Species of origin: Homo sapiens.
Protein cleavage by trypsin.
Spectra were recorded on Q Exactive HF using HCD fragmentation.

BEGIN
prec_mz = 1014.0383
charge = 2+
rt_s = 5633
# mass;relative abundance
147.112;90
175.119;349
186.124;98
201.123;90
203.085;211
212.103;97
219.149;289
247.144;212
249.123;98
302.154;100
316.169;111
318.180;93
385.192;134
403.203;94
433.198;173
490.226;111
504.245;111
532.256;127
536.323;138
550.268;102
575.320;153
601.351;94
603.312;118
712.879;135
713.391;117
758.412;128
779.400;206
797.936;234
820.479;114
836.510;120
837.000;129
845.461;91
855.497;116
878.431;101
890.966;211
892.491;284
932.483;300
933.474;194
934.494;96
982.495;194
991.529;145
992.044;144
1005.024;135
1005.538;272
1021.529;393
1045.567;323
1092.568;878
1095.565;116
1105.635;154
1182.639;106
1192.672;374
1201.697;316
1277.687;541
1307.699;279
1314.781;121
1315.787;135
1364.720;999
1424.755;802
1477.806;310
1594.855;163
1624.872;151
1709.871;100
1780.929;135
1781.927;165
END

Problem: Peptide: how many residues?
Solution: Residues: 17.

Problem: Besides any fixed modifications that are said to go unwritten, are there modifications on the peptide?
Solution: Yes, the peptide has carbamidomethylation on K8.

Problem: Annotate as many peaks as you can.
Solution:
y1: 175.119
y4: 536.323
y6: 779.400
y7: 892.491
y8: 1021.529
y9: 1092.568
y10: 1277.687
y11: 1424.755
y11++: 712.879
y13: 1594.855
y13++: 797.936
y14: 1709.871
y15: 1780.929
y15++: 890.966
b2: 247.144
b3: 318.180
b5: 490.226
b6: 603.312
a2: 219.149
a6: 575.320
parent-H2O++: 1005.024
internal-LNEF: 504.245
y15 isotope: 1781.927

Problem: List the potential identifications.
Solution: FVADGIFK(cam)AELNEFLTR
Chance of being right: 90%

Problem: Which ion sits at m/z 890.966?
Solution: Ion y15++ is the peak at m/z 890.966: the last 15 residues (ADGIFKAELNEFLTR), charge 2+.

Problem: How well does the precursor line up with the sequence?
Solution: By calculation the m/z is 1014.0335, which means an error of +4.8 ppm.